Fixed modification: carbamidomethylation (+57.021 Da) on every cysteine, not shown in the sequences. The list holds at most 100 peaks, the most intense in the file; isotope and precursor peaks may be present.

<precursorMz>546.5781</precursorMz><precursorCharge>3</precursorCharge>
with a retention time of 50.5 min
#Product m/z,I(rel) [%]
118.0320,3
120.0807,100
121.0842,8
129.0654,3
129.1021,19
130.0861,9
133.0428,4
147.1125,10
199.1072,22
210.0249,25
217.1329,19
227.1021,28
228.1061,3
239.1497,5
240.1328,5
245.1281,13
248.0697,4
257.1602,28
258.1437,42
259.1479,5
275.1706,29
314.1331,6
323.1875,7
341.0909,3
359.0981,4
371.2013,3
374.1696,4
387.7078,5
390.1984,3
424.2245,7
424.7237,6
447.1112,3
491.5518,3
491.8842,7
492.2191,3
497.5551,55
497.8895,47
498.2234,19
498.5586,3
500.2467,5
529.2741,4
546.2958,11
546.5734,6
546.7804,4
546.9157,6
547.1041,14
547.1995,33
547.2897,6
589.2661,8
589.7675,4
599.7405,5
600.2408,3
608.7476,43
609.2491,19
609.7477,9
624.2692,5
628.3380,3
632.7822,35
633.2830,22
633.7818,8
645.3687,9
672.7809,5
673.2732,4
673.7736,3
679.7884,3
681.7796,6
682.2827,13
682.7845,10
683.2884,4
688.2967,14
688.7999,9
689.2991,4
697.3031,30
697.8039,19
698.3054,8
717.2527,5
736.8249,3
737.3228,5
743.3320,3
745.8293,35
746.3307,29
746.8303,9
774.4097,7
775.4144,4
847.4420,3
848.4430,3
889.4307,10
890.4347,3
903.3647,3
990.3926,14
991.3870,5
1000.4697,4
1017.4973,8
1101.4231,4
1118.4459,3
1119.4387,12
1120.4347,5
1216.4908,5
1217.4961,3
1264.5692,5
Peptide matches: {"FPESCQDEVRDQK": "high"}
Mods: only the fixed ones | Elemental formula: C67H104N20O26S | Monoisotopic mass: 1636.7151 Da | Cleavages seen: 11 of 12 | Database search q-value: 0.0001 | Precursor neutral mass: 1636.712 Da | Stretches of unproven order: V9-R10
Annotated peaks:
- y1, 147.1125
- y2, 275.1706
- y3, 390.1984
- y5, 645.3687
- y5^2+, 323.1875
- y6, 774.4097
- y6^2+, 387.7078
- y7, 889.4307
- y8, 1017.4973
- y9^2+, 589.2661
- y10^2+, 632.7822
- y11^2+, 697.3031
- y12^2+, 745.8293
- y12^3+, 497.5551
- b2, 245.1281
- b3, 374.1696
- b11^2+, 682.2827
- y1-18, 129.1021
- y1-17, 130.0861
- y2-18, 257.1602
- y2-17, 258.1437
- y4-17, 529.2741
- y5-17, 628.3380
- y8-17, 1000.4697
- y8-18^2+, 500.2467
- y10-17^2+, 624.2692
- y11-18^2+, 688.2967
- y12-18^2+, 736.8249
- y12-17^2+, 737.3228
- b11-18^2+, 673.2732
- a2, 217.1329
- internal-PE-28, 199.1072
- internal-PE, 227.1021
- internal-SC, 248.0697
- internal-PES, 314.1331
- internal-VRD, 371.2013
- internal-PESCQD, 717.2527
- immonium F, 120.0807
- immonium C(cam), 133.0428
- immonium F isotope, 121.0842
- internal-PE isotope, 228.1061
- y2-17 isotope, 259.1479
- y12^3+ isotope, 497.8895
- y12^3+ 2nd isotope, 498.2234
- y12^3+ 3rd isotope, 498.5586
- y9^2+ isotope, 589.7675
- y10^2+ isotope, 633.2830
- y10^2+ 2nd isotope, 633.7818
- b11-18^2+ isotope, 673.7736
- b11^2+ isotope, 682.7845
- b11^2+ 2nd isotope, 683.2884
- y11-18^2+ isotope, 688.7999
- y11-18^2+ 2nd isotope, 689.2991
- y11^2+ isotope, 697.8039
- y11^2+ 2nd isotope, 698.3054
- y12^2+ isotope, 746.3307
- y12^2+ 2nd isotope, 746.8303
- y6 isotope, 775.4144
- y7 isotope, 890.4347

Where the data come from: Species listed for the study: Homo sapiens and Mus musculus. Proteolytic enzyme: trypsin. The experiment used Q Exactive as its mass spectrometer.